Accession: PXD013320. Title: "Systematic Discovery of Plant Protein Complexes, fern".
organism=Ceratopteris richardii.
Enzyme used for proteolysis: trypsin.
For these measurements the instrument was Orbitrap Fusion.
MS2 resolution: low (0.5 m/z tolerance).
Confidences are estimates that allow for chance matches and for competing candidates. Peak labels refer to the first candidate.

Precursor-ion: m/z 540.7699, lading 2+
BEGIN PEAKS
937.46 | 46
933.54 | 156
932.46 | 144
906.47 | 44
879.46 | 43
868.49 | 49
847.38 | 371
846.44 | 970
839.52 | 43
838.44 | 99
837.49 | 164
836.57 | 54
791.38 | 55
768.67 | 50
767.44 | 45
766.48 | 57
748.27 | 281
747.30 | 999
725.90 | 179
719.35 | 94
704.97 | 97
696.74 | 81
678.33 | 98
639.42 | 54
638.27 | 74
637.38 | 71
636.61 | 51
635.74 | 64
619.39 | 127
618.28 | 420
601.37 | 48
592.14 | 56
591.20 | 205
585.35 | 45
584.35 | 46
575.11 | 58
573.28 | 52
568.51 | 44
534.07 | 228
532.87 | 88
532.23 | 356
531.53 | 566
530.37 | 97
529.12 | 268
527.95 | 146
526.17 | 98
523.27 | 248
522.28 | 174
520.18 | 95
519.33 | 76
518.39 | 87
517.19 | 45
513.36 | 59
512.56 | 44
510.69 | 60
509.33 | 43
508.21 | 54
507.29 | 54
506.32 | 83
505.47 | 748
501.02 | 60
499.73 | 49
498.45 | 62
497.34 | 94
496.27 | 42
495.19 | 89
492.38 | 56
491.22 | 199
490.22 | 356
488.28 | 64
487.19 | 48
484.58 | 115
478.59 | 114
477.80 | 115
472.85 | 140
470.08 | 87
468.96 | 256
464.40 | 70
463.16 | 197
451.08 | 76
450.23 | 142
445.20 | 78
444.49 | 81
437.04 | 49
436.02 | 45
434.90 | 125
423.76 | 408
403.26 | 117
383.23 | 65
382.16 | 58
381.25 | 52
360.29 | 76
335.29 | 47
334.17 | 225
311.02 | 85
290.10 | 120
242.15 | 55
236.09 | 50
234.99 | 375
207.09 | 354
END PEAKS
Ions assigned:
* 290.10 = y2
* 403.26 = y3
* 490.22 = y4
* 618.28 = y5
* 747.30 = y6
* 846.44 = y7
* 423.76 = y7++
* 497.34 = y8++
* 234.99 = b2
* 334.17 = b3
* 463.16 = b4
* 591.20 = b5
* 678.33 = b6
* 791.38 = b7
* 906.47 = b8
* 445.20 = b4-H2O
* 573.28 = b5-H2O
* 207.09 = a2
* 531.53 = p-H2O++
* 592.14 = b5 isotope
* 619.39 = y5 isotope
* 748.27 = y6 isotope
* 847.38 = y7 isotope
Putative IDs:
1) SFVEQSIDR (confidence 99%)
PTMs: none | Formula: C46H73N13O17 | Theoretical neutral mass: 1079.5247 Da | Precursor mass error: +0.5 ppm | Matched intensity: 46% | Source protein: NADP-dependent oxidoreductase domain-containing protein (KP509_31G057400, A0A8T2R0D1) | Residues the ladder does not order: none